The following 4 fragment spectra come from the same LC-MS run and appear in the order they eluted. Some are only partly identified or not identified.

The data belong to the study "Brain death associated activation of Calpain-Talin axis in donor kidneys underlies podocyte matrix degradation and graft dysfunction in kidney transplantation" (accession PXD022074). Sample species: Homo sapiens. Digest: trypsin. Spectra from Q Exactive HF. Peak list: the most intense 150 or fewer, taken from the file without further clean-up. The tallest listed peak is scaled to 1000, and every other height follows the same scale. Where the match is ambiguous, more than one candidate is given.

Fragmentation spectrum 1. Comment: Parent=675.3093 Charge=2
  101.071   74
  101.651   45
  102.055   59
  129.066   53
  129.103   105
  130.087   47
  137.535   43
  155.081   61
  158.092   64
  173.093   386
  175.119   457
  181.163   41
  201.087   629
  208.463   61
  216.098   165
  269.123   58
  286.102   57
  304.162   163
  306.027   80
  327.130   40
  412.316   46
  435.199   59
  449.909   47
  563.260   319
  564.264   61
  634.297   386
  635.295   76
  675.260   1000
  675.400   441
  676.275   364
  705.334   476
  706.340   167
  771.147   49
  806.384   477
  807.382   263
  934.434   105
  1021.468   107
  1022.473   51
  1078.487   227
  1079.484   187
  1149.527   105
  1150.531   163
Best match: AEAGSQTAAGAMER
Confidence: very high, 99%
Molecular formula: C52H88N18O22S
Neutral mass: 1348.604 Da
Order not fixed by the main ion series: A1-E2, G10-A11
Fragment assignments: 101.071 is imm. Q | 102.055 is imm. E | 129.066 is internal AG | 158.092 is y_1-NH3 | 173.093 is a_2 | 175.119 is y_1 | 201.087 is b_2 | 216.098 is internal SQ | 304.162 is y_2 | 435.199 is y_3 | 563.260 is y_5 | 564.264 is y_5 M+1 | 634.297 is y_6 | 635.295 is y_6 M+1 | 705.334 is y_7 | 706.340 is y_7 M+1 | 806.384 is y_8 | 807.382 is y_8 M+1 | 934.434 is y_9 | 1021.468 is y_10 | 1022.473 is y_10 M+1 | 1078.487 is y_11 | 1079.484 is y_11 M+1 | 1149.527 is y_12

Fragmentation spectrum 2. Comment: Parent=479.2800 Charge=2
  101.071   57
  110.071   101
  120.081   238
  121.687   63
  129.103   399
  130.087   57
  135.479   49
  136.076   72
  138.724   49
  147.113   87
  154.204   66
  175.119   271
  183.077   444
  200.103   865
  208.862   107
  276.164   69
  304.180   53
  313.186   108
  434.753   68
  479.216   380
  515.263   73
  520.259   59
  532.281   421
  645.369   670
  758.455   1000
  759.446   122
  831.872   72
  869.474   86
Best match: AQLLQQTR
Confidence: high, 95%
Molecular formula: C40H72N14O13
Neutral mass: 956.545 Da
Order not fixed by the main ion series: A1-Q2
Fragment assignments: 101.071 is imm. Q | 175.119 is y_1 | 183.077 is b_2-NH3 | 200.103 is b_2 | 276.164 is y_2 | 313.186 is b_3 | 434.753 is y_7-H2O²⁺ | 515.263 is y_4-NH3 | 532.281 is y_4 | 645.369 is y_5 | 758.455 is y_6 | 869.474 is y_7-NH3

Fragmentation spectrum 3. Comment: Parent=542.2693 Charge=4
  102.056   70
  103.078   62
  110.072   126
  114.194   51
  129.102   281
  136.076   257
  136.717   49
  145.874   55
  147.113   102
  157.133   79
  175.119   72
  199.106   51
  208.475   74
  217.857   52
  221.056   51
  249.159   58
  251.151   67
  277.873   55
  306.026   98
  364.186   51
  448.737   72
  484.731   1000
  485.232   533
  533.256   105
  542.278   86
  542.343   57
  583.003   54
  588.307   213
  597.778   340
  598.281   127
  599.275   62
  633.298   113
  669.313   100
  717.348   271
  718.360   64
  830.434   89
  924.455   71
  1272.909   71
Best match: RREEGAPGDPEAALEDNLAR
Confidence: high, 90%
Molecular formula: C88H144N30O34
Neutral mass: 2165.048 Da
Order not fixed by the main ion series: R1-D9, D16-A19
Fragment assignments: 102.056 is imm. E | 175.119 is y_1 | 484.731 is b_9²⁺ | 485.232 is b_9²⁺ M+1 | 533.256 is b_10²⁺ | 588.307 is y_5 | 597.778 is b_11²⁺ | 598.281 is b_11²⁺ M+1 | 633.298 is b_12²⁺ | 717.348 is y_6 | 830.434 is y_7

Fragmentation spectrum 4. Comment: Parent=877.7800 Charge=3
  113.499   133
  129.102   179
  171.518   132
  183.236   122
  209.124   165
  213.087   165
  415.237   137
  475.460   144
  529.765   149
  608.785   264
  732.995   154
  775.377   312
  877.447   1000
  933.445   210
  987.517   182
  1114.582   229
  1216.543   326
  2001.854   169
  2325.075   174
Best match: TTLDKSLLDIISDPDAGTPEDKMR
Confidence: low, 60%
Neutral mass: 2630.318 Da
Fragment assignments: 608.785 is y_11²⁺ | 775.377 is y_6 | 933.445 is y_8